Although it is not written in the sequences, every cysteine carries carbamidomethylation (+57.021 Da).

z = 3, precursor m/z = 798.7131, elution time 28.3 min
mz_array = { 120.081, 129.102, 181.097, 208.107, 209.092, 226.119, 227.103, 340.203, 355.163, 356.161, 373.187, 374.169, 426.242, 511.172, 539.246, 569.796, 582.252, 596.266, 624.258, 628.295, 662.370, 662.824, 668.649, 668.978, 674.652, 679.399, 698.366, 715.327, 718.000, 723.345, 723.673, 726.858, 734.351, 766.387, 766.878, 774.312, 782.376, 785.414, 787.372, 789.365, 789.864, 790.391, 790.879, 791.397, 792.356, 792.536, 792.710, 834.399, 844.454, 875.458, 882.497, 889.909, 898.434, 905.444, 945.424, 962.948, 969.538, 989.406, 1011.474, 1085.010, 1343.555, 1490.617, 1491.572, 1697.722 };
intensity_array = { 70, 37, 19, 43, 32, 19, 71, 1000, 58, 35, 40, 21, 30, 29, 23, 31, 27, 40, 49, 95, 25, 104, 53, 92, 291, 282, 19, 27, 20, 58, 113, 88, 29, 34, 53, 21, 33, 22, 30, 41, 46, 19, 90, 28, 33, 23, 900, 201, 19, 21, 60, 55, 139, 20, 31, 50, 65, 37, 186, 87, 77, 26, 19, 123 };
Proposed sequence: QPFPEQSQQGECAIDPRGPPR
How sure: high, 99%
Chemical formula: C101H156N32O34S | Monoisotopic mass: 2393.1182 Da | Precursor error: -0.3 ppm | Bond coverage: 11 of 20 | Measured neutral mass: 2393.117 Da | Residues the ladder does not order: Q1-P2, G10-E11, C12-D15, P16-R17, G18-R21
Peak annotations:
120.081	immonium F
208.107	b2-H2O
209.092	b2-NH3
226.119	b2
227.103	internal PE
340.203	y6(2+)
355.163	internal PEQ
356.161	b3-NH3
373.187	b3
374.169	internal FPE
426.242	y4
569.796	y10(2+)
582.252	b5-NH3
662.370	y6-NH3
662.824	y12(2+)
674.652	y18(3+)
679.399	y6
723.673	y19(3+)
726.858	y13(2+)
782.376	y14-NH3(2+)
790.879	y14(2+)
792.710	precursor-H2O(3+)
834.399	y15(2+)
889.909	y16-NH3(2+)
898.434	y16(2+)
962.948	y17(2+)
1011.474	y18(2+)
1085.010	y19(2+)
1697.722	b15-H2O

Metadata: Conditions of this sample: run type: standard. The data were collected using HCD fragmentation. These are synthetic peptides, not a digest.